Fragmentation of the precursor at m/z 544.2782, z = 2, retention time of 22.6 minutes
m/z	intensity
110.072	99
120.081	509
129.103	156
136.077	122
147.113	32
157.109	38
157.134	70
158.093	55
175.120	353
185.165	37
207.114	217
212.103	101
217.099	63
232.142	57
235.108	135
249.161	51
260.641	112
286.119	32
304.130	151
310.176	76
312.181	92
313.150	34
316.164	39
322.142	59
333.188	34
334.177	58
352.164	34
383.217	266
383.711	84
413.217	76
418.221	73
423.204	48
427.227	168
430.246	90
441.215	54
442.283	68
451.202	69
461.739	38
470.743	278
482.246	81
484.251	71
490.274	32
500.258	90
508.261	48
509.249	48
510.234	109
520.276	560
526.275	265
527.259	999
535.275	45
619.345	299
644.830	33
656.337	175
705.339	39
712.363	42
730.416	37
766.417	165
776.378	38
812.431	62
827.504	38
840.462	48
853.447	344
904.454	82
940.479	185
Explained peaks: y1 (175.120), y2 (312.181), y3 (383.217), y4 (520.276), y4^2 (260.641), y5 (619.345), y5^2 (310.176), y6 (766.417), y6^2 (383.711), y7 (853.447), y7^2 (427.227), y8 (940.479), y8^2 (470.743), b2 (235.108), b3 (322.142), b6 (705.339), b7 (776.378), y1-H2O (157.109), y1-NH3 (158.093), y7-H2O^2 (418.221), y8-H2O^2 (461.739), b2-H2O (217.099), b3-H2O (304.130), b4-H2O (451.202), a2 (207.114), parent-H2O^2 (535.275), internal SFV (334.177), immonium H (110.072), immonium F (120.081)
Top hit: FSSFVHAHR
Assignment confidence: near certain, 99%
Molecular formula: C50H70N16O12; Monoisotopic mass: 1086.5359 Da; Bond coverage: 8 of 8; Source protein: Iron-sulfur cluster-binding protein (SAMN02745219_00336, A0A1M6B7J8); Residues: 583-591; Peptide ends: one end was not made by the enzyme; Stretches of unproven order: none

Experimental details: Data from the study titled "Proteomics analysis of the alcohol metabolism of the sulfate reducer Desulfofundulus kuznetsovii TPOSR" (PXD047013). The sample material stems from Desulfofundulus sp. TPOSR. The sample: strain: TPOSR (DSM 110707); genome: GCF_011393055.1; material: cells; treatment: lactate (20 mM) as electron donor; time: mid-exponential phase. The protein sample was treated with trypsin for digestion. Acquisition: HCD on Orbitrap Exploris 480.